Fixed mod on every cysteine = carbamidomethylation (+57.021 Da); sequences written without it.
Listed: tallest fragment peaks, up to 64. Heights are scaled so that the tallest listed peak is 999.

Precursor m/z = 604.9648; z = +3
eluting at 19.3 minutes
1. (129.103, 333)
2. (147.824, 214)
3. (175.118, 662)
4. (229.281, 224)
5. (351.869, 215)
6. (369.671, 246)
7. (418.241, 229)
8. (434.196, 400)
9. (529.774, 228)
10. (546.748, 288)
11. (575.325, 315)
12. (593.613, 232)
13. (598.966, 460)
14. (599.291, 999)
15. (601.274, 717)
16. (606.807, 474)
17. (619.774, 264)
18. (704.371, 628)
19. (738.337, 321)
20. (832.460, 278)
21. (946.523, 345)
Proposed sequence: RSPMEHENKEWTLR - almost certain, 99%
Mods: none; Chemical formula: C77H121N25O24S; Error: -0.6 ppm; Matched intensity: 82%; Bond coverage: 7 of 13
Peak annotations:
  175.118 y1
  369.671 b6++
  434.196 b7++
  529.774 y8-NH3++
  546.748 b9-NH3++
  575.325 y4
  598.966 parent-H2O+++
  599.291 parent-NH3+++
  601.274 b5
  606.807 y9++
  619.774 b10++
  704.371 y5
  738.337 b6
  832.460 y6
  946.523 y7

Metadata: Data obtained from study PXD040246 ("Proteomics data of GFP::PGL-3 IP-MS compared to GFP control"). This sample is of Caenorhabditis elegans origin. Recorded for this sample: material: embryos; treatment: heat stress (26 °C); extract: GFP-Trap immunoprecipitation. The protein sample was treated with trypsin for digestion. Mass spectrometer: Orbitrap Exploris 480. Fragmentation method: HCD.